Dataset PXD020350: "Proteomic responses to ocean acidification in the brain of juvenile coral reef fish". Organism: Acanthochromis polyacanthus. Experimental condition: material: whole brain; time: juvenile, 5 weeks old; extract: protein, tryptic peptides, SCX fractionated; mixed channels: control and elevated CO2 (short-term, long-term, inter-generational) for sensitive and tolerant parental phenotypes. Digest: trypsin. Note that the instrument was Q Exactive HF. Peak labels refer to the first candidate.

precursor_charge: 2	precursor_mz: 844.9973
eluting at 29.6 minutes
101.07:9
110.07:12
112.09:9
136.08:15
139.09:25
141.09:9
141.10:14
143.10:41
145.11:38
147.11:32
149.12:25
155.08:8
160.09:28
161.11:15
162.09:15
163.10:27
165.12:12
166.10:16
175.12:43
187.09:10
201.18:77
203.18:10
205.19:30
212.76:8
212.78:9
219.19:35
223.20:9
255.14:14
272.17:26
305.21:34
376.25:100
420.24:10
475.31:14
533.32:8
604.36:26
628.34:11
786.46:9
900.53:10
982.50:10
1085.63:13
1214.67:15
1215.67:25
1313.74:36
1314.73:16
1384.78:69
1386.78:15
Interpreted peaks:
175.12 → y1
272.17 → y2
786.46 → y7
1085.63 → y10
1214.67 → y11
1313.74 → y12
376.25 → b1
475.31 → b2
604.36 → b3
255.14 → y2-NH3
101.07 → immonium Q
112.09 → immonium R-NH3
305.21 → whole tag
Putative peptide: (+304.21)-AVESVLVSSQLPR
Assignment confidence: 99%
Intensity explained: 33%; Cleavages seen: 6 of 12; Order not fixed by the main ion series: S4-L6, V7-L11